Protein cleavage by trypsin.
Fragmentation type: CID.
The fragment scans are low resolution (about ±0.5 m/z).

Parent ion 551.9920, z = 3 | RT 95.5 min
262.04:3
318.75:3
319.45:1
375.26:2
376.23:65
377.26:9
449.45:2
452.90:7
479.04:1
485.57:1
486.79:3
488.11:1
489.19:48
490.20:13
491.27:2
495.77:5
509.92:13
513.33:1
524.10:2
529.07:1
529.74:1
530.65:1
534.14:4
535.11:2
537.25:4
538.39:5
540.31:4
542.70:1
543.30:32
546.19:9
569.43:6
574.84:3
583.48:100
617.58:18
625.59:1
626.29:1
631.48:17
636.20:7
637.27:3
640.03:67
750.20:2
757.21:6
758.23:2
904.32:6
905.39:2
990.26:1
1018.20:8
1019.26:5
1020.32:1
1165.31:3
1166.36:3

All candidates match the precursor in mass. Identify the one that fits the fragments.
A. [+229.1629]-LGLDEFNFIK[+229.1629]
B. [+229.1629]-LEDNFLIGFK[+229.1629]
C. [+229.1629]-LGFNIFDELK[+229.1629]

A. Count of matched b and y ions: 12 for A, 3 for B and 3 for C.

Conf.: 99%
Matched peaks:
* 318.75 = y_3^2+
* 376.23 = y_1
* 377.26 = y_1 isotope
* 452.90 = b_6^2+
* 489.19 = y_2
* 490.20 = y_2 isotope
* 509.92 = b_7^2+
* 546.19 = parent-H2O^3+
* 583.48 = b_8^2+
* 631.48 = b_9-NH3^2+
* 636.20 = y_3
* 637.27 = y_3 isotope
* 640.03 = b_9^2+
* 757.21 = b_5
* 758.23 = b_5 isotope
* 904.32 = b_6
* 905.39 = b_6 isotope
* 1018.20 = b_7
* 1019.26 = b_7 isotope
* 1165.31 = b_8